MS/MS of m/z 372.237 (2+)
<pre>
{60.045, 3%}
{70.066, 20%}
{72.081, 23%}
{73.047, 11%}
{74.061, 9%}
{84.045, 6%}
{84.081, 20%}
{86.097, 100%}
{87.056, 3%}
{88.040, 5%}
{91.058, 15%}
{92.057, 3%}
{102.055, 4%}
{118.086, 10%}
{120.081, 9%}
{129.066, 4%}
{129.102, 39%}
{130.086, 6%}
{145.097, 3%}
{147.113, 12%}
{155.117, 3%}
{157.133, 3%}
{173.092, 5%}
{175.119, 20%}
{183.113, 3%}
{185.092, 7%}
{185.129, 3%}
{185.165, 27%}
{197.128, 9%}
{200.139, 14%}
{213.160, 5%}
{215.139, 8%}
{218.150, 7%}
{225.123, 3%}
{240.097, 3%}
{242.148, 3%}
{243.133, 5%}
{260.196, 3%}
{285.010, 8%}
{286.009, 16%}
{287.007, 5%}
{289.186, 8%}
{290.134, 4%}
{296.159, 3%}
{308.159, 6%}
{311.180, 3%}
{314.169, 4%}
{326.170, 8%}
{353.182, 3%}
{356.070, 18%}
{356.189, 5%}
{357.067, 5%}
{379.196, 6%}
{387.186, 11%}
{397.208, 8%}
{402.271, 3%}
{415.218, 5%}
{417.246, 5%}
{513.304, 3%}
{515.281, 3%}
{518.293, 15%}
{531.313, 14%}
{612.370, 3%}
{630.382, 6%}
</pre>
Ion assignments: 147.113 -> y1+, 218.150 -> y2+, 289.186 -> y3+, 402.271 -> y4+, 531.313 -> y5+, 630.382 -> y6+, 213.160 -> b2+, 129.102 -> y1-H2O+, 130.086 -> y1-NH3+, 200.139 -> y2-H2O+, 513.304 -> y5-H2O+, 612.370 -> y6-H2O+, 185.165 -> a2+, 296.159 -> int EIA-H2O, 314.169 -> int EIA, 72.081 -> immonium V, 84.045 -> immonium E-H2O, 84.081 -> immonium K-NH3, 86.097 -> immonium L/I, 102.055 -> immonium E
Proposed peptide: LVEIAAK
Posterior probability: 0.99
Mods: none
Monoisotopic mass: 742.4589 Da
Explained intensity: 50%

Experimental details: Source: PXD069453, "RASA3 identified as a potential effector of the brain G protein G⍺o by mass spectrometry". The sample was obtained from Mus musculus. Sample details: material: whole brain lysate immunoprecipitate; treatment: control IgG IP; extract: gel plug in-gel tryptic digest. The protease used was trypsin. Tandem mass spectra were obtained on Q Exactive Plus.